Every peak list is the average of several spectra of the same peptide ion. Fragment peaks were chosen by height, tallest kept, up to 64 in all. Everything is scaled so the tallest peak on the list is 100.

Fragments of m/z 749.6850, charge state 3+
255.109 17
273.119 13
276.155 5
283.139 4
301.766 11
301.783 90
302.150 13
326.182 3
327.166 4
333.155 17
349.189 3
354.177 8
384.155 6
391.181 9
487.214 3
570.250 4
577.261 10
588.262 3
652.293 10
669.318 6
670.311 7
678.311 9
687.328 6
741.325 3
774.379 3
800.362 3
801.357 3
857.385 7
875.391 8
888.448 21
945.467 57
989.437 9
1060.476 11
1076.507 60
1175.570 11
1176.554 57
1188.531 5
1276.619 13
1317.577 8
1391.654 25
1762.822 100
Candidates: {"YLKANS(+79.97)VDTVMGPLTWDEK": "75%", "YLKANSVDT(+79.97)VMGPLTWDEK": "15%", "Y(+79.97)LKANSVDTVMGPLTWDEK": "5%"}
The site of the modification is ambiguous.
Taxon: Escherichia coli
Assigned peaks for the leading candidate: 276.155 -> y(2), 391.181 -> y(3), 577.261 -> y(4), 678.311 -> y(5), 687.328 -> y(12)-H2O 2+, 888.448 -> y(7), 945.467 -> y(8), 1076.507 -> y(9), 1175.570 -> y(10), 1276.619 -> y(11), 1391.654 -> y(12)

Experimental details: Taxon: Escherichia coli. Fragmentation = HCD.